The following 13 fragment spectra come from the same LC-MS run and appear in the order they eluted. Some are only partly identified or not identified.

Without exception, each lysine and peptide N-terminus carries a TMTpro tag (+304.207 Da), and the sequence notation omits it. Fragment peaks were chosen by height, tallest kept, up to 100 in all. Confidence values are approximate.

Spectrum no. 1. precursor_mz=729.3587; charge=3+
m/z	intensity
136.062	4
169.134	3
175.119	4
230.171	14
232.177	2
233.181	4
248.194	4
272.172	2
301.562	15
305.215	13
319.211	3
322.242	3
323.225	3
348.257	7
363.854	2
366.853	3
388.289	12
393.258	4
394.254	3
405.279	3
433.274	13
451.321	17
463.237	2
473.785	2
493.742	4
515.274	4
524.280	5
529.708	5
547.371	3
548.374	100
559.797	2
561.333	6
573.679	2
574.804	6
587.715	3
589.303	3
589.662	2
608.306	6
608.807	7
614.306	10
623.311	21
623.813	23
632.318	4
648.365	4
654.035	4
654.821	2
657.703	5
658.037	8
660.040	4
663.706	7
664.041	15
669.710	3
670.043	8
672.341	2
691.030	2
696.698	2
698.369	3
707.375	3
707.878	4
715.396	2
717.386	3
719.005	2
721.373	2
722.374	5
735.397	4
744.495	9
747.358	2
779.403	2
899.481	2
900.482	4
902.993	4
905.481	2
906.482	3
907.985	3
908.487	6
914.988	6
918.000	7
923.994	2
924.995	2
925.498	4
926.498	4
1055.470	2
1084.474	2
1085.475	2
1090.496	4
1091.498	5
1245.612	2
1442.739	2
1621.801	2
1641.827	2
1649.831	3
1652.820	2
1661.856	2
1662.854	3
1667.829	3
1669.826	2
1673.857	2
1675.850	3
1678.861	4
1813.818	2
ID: QQSSSS[Phospho]RES[Phospho]PVPK picked at isotope +1 [45%] or QQSSS[Phospho]SRES[Phospho]PVPK picked at isotope +1 [30%]
The fragments leave the site open.
Marked peaks for the first candidate:
305.215,tag ion
405.279,a1+
433.274,b1+
451.321,y1+
524.280,b7-H3PO4++
548.374,y2+
561.333,b2+
648.365,b3+
717.386,b4-H2O+
735.397,b4+
744.495,y4+

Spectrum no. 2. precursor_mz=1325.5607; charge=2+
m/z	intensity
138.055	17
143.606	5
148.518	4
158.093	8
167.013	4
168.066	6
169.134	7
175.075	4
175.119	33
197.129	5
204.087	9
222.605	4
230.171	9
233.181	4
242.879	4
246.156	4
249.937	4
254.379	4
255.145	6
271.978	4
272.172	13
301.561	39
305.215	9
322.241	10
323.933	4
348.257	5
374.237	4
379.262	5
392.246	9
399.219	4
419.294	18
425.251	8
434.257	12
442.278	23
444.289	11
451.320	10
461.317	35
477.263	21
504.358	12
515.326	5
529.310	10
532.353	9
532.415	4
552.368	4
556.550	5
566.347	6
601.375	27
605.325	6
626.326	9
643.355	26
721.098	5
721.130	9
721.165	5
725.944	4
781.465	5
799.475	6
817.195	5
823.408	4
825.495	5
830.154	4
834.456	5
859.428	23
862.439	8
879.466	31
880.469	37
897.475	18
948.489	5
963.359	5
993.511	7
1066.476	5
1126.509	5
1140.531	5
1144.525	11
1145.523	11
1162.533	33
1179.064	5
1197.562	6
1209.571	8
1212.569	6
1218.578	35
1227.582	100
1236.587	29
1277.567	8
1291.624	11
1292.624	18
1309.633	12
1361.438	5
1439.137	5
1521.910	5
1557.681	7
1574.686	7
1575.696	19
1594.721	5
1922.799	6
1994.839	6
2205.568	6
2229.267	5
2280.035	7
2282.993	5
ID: RAS[Phospho]YDS[Phospho]VEDSSESENSPVAR picked at isotope +1 [90%]
Modifications: phosphorylation on S3 and phosphorylation on S6 | Formula: C95[13C]7H164N28[15N]2O48P2 | Share of listed intensity explained: 36% | Organism: Mus musculus
Marked peaks:
158.093,y1-NH3+
175.119,y1+
246.156,y2+
305.215,tag ion
425.251,y4-NH3+
442.278,y4+
461.317,b1+
504.358,a2+
515.326,b2-NH3+
529.310,y5+
532.353,b2+
601.375,b3-H3PO4+
626.326,y6-NH3+
643.355,y6+
859.428,y8+
879.466,b5-H3PO4+
880.469,b5-H3PO4+ M+1
1144.525,y11-H2O+
1145.523,b7-H3PO4+
1162.533,y11+
1277.567,y12+
1574.686,y15-H3PO4+
1575.696,y15-H3PO4+ M+1

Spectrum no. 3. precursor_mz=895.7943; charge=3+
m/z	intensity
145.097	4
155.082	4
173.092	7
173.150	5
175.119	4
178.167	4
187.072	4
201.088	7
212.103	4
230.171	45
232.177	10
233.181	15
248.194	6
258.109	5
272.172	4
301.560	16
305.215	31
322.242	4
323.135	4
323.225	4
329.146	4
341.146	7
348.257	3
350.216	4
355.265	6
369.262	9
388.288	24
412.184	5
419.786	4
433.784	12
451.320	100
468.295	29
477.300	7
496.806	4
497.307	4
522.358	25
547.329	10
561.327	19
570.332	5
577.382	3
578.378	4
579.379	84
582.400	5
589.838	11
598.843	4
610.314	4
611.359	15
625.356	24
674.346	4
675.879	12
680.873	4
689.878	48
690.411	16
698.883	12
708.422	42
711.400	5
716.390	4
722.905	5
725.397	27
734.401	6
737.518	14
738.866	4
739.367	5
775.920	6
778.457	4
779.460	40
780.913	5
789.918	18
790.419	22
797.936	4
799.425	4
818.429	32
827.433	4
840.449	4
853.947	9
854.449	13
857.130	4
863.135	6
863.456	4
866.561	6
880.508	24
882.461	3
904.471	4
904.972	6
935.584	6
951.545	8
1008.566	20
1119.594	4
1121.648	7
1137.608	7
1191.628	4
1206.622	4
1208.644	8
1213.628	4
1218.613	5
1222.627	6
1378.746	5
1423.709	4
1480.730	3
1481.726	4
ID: KES[Phospho]GEGAEAEGATAEGAK picked at isotope +1 [99%]
Modifications: phosphorylation on S3 | Formula: C91[13C]21H186N23[15N]6O43P | Share of listed intensity explained: 69% | Organism: Mus musculus
Marked peaks:
145.097,int AT-CO
155.082,int AT-H2O
173.092,int AT
187.072,int GE
201.088,int AE
258.109,int EGA
305.215,tag ion
329.146,int GAEA
369.262,b1++
433.784,b2++
451.320,y1+
468.295,b3-H3PO4++
496.806,b4-H3PO4++
497.307,b4-H3PO4++ M+1
522.358,y2+
561.327,b5-H3PO4++
579.379,y3+
589.838,b6-H3PO4++
610.314,b5++
625.356,b7-H3PO4++
674.346,b7++
689.878,b8-H3PO4++
690.411,y4-H2O+
708.422,y4+
725.397,b9-H3PO4++
737.518,b1+
738.866,b8++
739.367,b8++ M+1
779.460,y5+
789.918,b10-H3PO4++
790.419,b10-H3PO4++ M+1
818.429,b11-H3PO4++
853.947,b12-H3PO4++
854.449,b12-H3PO4++ M+1
866.561,b2+
880.508,y6+
904.471,b13-H3PO4++
904.972,b13-H3PO4++ M+1
935.584,b3-H3PO4+
951.545,y7+
1008.566,y8+
1119.594,y9-H2O+
1121.648,b5-H3PO4+
1137.608,y9+
1191.628,y10-NH3+
1208.644,y10+
1378.746,b8-H3PO4+

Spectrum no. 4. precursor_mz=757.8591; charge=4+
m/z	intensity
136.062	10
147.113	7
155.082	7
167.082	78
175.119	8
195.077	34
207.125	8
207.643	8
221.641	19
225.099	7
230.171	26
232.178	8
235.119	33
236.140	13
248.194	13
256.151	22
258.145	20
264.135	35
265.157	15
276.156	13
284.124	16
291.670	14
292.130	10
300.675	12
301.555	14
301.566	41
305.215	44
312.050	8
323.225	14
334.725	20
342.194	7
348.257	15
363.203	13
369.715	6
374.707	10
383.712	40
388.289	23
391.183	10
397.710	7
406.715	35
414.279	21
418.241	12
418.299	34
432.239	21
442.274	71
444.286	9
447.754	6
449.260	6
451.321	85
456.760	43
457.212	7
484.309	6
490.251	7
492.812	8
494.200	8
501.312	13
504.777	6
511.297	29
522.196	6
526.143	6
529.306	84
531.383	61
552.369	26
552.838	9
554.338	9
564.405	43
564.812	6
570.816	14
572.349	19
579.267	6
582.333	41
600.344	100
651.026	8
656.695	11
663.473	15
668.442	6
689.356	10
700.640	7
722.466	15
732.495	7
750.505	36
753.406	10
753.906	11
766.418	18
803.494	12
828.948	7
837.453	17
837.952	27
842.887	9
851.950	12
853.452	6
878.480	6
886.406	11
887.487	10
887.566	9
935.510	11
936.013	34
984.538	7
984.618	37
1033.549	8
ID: no confident match

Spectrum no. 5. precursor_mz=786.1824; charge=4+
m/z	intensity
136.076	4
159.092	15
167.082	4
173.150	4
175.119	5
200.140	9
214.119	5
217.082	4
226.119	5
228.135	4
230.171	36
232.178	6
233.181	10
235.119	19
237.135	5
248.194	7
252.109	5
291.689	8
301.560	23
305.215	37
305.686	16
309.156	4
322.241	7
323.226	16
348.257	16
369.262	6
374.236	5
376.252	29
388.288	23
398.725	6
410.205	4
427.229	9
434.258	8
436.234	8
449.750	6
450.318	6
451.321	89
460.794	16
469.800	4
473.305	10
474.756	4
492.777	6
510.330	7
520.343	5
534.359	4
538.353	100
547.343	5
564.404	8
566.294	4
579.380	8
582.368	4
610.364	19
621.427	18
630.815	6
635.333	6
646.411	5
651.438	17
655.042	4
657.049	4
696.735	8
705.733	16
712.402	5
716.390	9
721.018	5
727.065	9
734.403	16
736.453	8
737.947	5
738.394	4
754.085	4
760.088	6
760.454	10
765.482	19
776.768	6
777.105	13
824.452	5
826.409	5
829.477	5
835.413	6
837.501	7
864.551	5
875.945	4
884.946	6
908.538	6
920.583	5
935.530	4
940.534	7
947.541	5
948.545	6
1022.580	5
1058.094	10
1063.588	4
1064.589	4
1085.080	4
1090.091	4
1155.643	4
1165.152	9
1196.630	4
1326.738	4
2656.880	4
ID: KNS[Phospho]VSINRPAM[Oxidation]SASEVNISK picked at isotope +1 [90%]
Modifications: phosphorylation on S3 and oxidation on M11 | Formula: C112[13C]21H230N31[15N]6O44PS | Share of listed intensity explained: 33% | Organism: Mus musculus
Marked peaks:
305.215,tag ion
369.262,b1++
374.236,y4-H2O++
451.321,y1+
460.794,b3-H3PO4++
510.330,b4-H3PO4++
520.343,y2-H2O+
538.353,y2+
651.438,y3+
716.390,b7++
765.482,y4+
864.551,y5+
920.583,b3-H3PO4+
1063.588,y7-NH3+
1064.589,y7-NH3+ M+1
1090.091,b15-H3PO4++

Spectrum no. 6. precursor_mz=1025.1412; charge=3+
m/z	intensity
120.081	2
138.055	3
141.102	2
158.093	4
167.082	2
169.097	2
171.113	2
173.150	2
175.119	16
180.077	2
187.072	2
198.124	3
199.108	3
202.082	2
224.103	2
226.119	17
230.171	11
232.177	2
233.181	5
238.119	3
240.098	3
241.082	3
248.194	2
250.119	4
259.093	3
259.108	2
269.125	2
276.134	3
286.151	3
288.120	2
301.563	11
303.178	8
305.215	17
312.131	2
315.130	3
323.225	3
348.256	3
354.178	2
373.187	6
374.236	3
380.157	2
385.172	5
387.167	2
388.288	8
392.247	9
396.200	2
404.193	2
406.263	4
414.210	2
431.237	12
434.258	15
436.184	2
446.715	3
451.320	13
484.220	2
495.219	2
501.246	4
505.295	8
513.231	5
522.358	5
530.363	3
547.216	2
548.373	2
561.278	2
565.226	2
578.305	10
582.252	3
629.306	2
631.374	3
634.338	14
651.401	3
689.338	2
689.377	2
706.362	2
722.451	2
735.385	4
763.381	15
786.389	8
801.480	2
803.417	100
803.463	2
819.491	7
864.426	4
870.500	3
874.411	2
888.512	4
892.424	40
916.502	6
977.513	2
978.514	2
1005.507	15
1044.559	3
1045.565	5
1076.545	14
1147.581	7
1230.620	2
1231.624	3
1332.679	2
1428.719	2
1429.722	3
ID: EAEEELAASGGQS[Phospho]PTGEQIPQFQQR picked at isotope +2 [55%] or EAEEELAAS[Phospho]GGQ[Deamidated]SPTGEQIPQFQQR picked at isotope +1 [25%] or EAEEELAAS[Phospho]GGQSPTGEQIPQFQQR picked at isotope +2 [10%]
Organism: Mus musculus
Marked peaks for the first candidate:
120.081,F immonium
158.093,y1-NH3+
171.113,int PT-CO
175.119,y1+
187.072,int GE
198.124,int PQ-CO
199.108,int PT
202.082,int SGG
226.119,int PQ
241.082,int EE-H2O
259.093,int EE
276.134,int QF
286.151,y2-NH3+
288.120,int TGE
303.178,y2+
305.215,tag ion
315.130,int GEQ
373.187,int PQF
385.172,int PTGE
404.193,int QFQ
406.263,a1+
414.210,y3-NH3+
431.237,y3+
434.258,b1+
501.246,int PQFQ
505.295,b2+
513.231,int PTGEQ
561.278,y4-NH3+
578.305,y4+
629.306,int PQFQQ
634.338,b3+
689.338,y5-NH3+
706.362,y5+
735.385,a4+
763.381,b4+
786.389,y6-NH3+
803.417,y6+
864.426,a5+
874.411,b5-H2O+
892.424,b5+
916.502,y7+
977.513,a6+
978.514,a6+ M+1
1005.507,b6+
1044.559,y8+
1045.565,y8+ M+1
1076.545,b7+
1147.581,b8+
1230.620,y10+
1231.624,y10+ M+1
1428.719,y12+
1429.722,y12+ M+1

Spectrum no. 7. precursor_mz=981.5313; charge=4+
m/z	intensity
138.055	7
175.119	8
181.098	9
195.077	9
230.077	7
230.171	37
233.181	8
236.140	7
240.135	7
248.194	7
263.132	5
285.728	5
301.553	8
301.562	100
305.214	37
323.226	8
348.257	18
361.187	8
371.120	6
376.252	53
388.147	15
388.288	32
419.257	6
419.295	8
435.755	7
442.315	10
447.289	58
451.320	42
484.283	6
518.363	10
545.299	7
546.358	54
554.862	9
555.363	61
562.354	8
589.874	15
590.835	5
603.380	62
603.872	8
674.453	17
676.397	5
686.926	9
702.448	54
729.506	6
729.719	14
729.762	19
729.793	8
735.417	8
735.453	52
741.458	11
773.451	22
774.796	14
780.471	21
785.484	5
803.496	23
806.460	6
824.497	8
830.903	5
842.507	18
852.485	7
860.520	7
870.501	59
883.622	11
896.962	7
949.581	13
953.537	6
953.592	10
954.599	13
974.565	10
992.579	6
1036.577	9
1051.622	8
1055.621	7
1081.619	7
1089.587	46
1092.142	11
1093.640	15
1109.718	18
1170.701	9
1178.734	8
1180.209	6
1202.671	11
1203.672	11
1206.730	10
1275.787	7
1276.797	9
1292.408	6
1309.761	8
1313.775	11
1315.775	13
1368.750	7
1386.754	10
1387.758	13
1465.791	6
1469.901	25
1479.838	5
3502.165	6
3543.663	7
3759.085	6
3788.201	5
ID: AAVGVTGNDITT[Phospho]PPNKEPPPS[Phospho]PEKK picked at isotope +2 [85%] or AAVGVTGNDIT[Phospho]TPPNKEPPPS[Phospho]PEKK picked at isotope +2 [15%]
The fragments leave the site open.
Modifications: phosphorylation on T12 and phosphorylation on S21 | Formula: C143[13C]28H284N34[15N]8O56P2 | Share of listed intensity explained: 59% | Organism: Mus musculus
Marked peaks for the first candidate:
230.077,int ND
305.214,tag ion
348.257,a1+
376.252,b1+
388.147,int TGND
419.295,a2+
442.315,y2++
447.289,b2+
451.320,y1+
518.363,a3+
546.358,b3+
555.363,y4++
562.354,int KE
589.874,y5-H3PO4++
603.380,b4+
674.453,a5+
676.397,int NKE
686.926,y7-H3PO4++
702.448,b5+
735.453,y8-H3PO4++
741.458,int PPNK
773.451,int PNKE
785.484,b6-H2O+
803.496,b6+
842.507,b7-H2O+
860.520,b7+
870.501,int PPNKE
883.622,y2+
974.565,b8+
1089.587,b9+
1109.718,y4+
1178.734,y5-H3PO4+
1202.671,b10+
1203.672,b10+ M+1
1275.787,y6-H3PO4+
1276.797,y6-H3PO4+ M+1
1386.754,b12-H3PO4+
1387.758,b12-H3PO4+ M+1
1469.901,y8-H3PO4+

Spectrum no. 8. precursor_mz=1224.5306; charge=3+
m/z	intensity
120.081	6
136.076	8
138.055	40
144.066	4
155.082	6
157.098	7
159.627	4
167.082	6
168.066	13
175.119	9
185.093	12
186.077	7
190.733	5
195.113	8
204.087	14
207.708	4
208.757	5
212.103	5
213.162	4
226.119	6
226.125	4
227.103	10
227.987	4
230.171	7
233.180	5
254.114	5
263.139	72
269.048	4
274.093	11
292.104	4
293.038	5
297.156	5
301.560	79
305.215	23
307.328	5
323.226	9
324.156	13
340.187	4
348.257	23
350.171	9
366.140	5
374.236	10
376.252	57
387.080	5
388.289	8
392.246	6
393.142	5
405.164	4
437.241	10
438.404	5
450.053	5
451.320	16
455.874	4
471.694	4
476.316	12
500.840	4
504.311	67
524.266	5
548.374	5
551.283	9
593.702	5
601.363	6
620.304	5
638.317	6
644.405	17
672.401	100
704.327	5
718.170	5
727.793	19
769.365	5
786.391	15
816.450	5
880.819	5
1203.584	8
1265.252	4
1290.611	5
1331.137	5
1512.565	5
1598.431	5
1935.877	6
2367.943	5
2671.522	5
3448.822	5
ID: AQPAPPELNSESEDYS[Phospho]PSSSETVRS[Phospho]PNSPF picked at isotope +1 [10%] or AQPAPPELNSESEDYSPSSSET[Phospho]VRS[Phospho]PNSPF picked at isotope +1 [10%] or AQPAPPELNS[Phospho]ESEDYSPSSSETVRS[Phospho]PNSPF picked at isotope +1 [5%] or AQPAPPELNSESEDYSPSSS[Phospho]ETVRS[Phospho]PNSPF picked at isotope +1 [5%]
The fragments leave the site open.
Marked peaks for the first candidate:
120.081,F immonium
136.076,Y immonium
263.139,y2+
297.156,int QPA
305.215,tag ion
324.156,int PPE
340.187,int PEL
348.257,a1+
350.171,y3+
376.252,b1+
405.164,int SSET
437.241,int PPEL
476.316,a2+
504.311,b2+
551.283,int PPELN
601.363,b3+
638.317,int PPELNS
644.405,a4+
672.401,b4+
786.391,y7-H3PO4+

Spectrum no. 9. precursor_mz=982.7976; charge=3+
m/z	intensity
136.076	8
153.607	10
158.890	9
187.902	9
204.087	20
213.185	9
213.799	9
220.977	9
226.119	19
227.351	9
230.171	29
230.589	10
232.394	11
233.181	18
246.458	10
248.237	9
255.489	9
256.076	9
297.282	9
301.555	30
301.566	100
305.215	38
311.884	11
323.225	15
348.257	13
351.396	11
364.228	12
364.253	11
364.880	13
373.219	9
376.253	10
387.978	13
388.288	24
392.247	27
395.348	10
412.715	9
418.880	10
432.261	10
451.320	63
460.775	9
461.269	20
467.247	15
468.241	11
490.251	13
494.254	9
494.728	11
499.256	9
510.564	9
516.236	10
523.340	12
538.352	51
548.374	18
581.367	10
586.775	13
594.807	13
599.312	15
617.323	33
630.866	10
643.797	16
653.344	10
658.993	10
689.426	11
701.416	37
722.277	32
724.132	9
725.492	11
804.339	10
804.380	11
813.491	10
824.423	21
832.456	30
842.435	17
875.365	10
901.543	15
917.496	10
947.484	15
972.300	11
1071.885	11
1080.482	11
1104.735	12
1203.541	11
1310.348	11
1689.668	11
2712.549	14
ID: SS[Phospho]SS[Phospho]PQHLNVQQLQDMYSK picked at isotope +1 [45%] or SSS[Phospho]S[Phospho]PQHLNVQQLQDMYSK picked at isotope +1 [30%] or SS[Phospho]S[Phospho]SPQHLNVQQLQDMYSK picked at isotope +1 [10%]
The fragments leave the site open.
Organism: Mus musculus
Marked peaks for the first candidate:
136.076,Y immonium
305.215,tag ion
364.253,a1+
392.247,b1+
451.320,y1+
461.269,b2-H3PO4+
538.352,y2+
701.416,y3+
832.456,y4+
947.484,y5+

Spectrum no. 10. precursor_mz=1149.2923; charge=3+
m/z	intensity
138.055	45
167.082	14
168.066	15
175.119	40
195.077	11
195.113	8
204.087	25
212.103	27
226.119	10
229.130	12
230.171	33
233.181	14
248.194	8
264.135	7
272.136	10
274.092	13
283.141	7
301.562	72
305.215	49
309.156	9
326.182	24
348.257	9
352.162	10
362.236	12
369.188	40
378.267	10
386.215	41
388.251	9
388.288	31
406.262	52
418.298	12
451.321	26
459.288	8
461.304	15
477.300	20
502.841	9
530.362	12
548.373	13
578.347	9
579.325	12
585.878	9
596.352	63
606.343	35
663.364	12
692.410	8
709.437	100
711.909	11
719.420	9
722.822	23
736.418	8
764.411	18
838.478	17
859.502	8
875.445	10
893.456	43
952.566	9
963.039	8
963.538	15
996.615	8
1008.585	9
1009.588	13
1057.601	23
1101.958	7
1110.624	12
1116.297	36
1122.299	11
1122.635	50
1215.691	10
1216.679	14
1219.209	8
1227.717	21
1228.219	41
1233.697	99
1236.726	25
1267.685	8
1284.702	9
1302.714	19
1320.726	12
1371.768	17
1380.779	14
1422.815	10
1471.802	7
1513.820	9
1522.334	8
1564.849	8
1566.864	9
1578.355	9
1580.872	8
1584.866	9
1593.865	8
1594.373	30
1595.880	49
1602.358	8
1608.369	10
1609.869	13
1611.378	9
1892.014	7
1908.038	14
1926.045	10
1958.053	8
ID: TAEGTEPKPQGAIRS[Phospho]PQGLELPLPNR picked at isotope +1 [99%]
Modifications: phosphorylation on S15 | Formula: C135[13C]14H249N38[15N]4O48P | Share of listed intensity explained: 52% | Organism: Mus musculus
Marked peaks:
175.119,y1+
212.103,int PN
226.119,int PQ
272.136,y2-NH3+
283.141,int PQG
305.215,tag ion
369.188,y3-NH3+
378.267,a1+
386.215,y3+
406.262,b1+
459.288,b2-H2O+
477.300,b2+
530.362,int PK
578.347,a3+
579.325,y5-NH3+
596.352,y5+
606.343,b3+
663.364,b4+
692.410,y6-NH3+
709.437,y6+
711.909,b8++
736.418,a5+
764.411,b5+
838.478,y7+
875.445,b6-H2O+
893.456,b6+
963.039,y18-H3PO4++
963.538,y18-H3PO4++ M+1
1008.585,y9+
1009.588,y9+ M+1
1057.601,b15-H3PO4++
1116.297,parent-H3PO4+++
1215.691,y11-H2O+
1216.679,y11-NH3+
1227.717,y20-H3PO4++
1228.219,y20-H3PO4++ M+1
1233.697,y11+
1302.714,y12-H3PO4+
1422.815,b8+

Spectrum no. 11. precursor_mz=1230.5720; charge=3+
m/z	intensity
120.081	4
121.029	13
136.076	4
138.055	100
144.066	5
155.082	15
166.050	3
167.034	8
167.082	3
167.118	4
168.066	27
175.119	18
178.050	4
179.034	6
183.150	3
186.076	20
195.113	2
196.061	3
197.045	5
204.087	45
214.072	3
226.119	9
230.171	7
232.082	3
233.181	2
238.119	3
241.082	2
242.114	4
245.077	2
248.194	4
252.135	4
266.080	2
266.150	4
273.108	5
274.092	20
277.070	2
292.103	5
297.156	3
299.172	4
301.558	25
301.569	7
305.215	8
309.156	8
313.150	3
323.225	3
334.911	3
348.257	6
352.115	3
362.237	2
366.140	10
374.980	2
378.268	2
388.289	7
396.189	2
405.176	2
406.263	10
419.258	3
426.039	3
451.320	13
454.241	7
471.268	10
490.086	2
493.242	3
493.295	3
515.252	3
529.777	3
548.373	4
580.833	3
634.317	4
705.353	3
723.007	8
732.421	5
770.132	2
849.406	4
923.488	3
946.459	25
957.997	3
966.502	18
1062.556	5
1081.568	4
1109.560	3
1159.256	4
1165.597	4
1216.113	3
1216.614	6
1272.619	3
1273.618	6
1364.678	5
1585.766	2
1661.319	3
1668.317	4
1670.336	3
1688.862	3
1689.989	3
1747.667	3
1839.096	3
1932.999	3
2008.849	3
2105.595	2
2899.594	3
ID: TSLGS[Phospho]GFGS[Phospho]PSVTDSRPLNPSAYSSSTLPAQR picked at isotope +1 [80%]
Marked peaks:
120.081,F immonium
136.076,Y immonium
175.119,y1+
305.215,tag ion
378.268,a1+
406.263,b1+
454.241,y4-NH3+
471.268,y4+
493.295,b2+
634.317,y12++
732.421,b5-H3PO4+
957.997,y18-NH3++
966.502,y18++
1109.560,y10+
1216.113,y23++
1216.614,y23++ M+1
1364.678,y13+
1688.862,y16+

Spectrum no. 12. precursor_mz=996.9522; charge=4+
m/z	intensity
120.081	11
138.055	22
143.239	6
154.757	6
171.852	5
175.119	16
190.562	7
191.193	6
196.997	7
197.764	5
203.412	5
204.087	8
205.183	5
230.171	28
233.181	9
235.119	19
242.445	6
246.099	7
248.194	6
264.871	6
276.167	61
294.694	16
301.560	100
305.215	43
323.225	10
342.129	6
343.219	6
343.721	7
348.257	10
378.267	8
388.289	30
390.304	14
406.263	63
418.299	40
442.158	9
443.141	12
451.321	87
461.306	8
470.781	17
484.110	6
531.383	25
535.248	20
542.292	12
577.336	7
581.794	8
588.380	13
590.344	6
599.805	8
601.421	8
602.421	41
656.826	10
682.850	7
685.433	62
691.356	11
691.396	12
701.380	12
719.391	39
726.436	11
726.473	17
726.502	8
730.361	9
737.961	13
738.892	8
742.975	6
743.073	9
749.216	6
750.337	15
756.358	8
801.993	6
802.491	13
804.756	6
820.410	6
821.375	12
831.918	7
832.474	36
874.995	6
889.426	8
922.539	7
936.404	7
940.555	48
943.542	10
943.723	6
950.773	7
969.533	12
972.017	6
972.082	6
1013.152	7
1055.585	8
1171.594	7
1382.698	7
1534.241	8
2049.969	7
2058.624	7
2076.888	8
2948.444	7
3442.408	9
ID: TPSELHNDNFS[Phospho]LS[Phospho]TIAEGSHPNDDPSAPHK picked at isotope +2 [25%] or TPSELHNDNFSLS[Phospho]T[Phospho]IAEGSHPNDDPSAPHK picked at isotope +2 [25%] or TPSELHNDNFS[Phospho]LST[Phospho]IAEGSHPNDDPSAPHK picked at isotope +2 [20%] or TPSELHNDNFSLS[Phospho]TIAEGS[Phospho]HPNDDPSAPHK picked at isotope +2 [5%]
The fragments leave the site open.
Marked peaks for the first candidate:
120.081,F immonium
294.694,y2++
305.215,tag ion
343.219,y3++
343.721,y3++ M+1
378.267,a1+
406.263,b1+
442.158,int PNDD
451.321,y1+
470.781,y6++
542.292,b7++
588.380,y2+
590.344,b3+
599.805,b8++
656.826,b9++
685.433,y3+
691.356,y10++
691.396,a4+
701.380,b4-H2O+
719.391,b4+
730.361,b10++
831.918,y13++
832.474,b5+
922.539,y6-H2O+
940.555,y6+
969.533,b6+
1055.585,y7+

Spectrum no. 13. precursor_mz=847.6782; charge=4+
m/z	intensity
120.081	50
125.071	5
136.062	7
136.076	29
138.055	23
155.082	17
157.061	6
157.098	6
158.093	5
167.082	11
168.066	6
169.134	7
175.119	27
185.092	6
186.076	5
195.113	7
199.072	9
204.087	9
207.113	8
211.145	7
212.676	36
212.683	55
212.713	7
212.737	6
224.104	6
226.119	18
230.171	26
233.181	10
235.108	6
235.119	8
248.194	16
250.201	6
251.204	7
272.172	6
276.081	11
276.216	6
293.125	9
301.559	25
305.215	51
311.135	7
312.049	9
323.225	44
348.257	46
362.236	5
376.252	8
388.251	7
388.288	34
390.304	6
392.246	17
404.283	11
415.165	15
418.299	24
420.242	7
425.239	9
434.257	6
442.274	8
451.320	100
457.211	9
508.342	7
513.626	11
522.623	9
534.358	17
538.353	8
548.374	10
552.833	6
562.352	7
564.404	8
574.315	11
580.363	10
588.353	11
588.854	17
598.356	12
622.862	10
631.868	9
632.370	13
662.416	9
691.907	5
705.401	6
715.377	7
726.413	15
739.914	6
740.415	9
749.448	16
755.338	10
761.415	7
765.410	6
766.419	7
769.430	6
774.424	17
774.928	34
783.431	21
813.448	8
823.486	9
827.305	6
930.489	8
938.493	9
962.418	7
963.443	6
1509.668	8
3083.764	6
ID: RHPQPLAASFS[Phospho]SPGSSLFSSFSGAM[Oxidation]K picked at isotope +2 [55%] or RHPQPLAASFSS[Phospho]PGSSLFSSFSGAM[Oxidation]K picked at isotope +2 [25%]
The fragments leave the site open.
Organism: Mus musculus
Marked peaks for the first candidate:
120.081,F immonium
305.215,tag ion
451.320,y1+
534.358,y2-CH4SO+
552.833,b7++
580.363,b2-H2O+
588.353,b8++
588.854,b8++ M+1
598.356,y2+
622.862,b9-H2O++
631.868,b9++
632.370,b9++ M+1
662.416,y4-CH4SO+
705.401,b10++
726.413,y4+
739.914,b11-H3PO4++
740.415,b11-H3PO4++ M+1
749.448,y5-CH4SO+
783.431,b12-H3PO4++
813.448,y5+
823.486,b4+

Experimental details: Organism(s): Mus musculus. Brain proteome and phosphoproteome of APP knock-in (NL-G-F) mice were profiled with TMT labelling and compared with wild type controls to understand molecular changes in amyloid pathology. The sample: material: brain. The proteins underwent trypsin digestion. The instrument in this experiment was Q Exactive HF; ions were fragmented by HCD.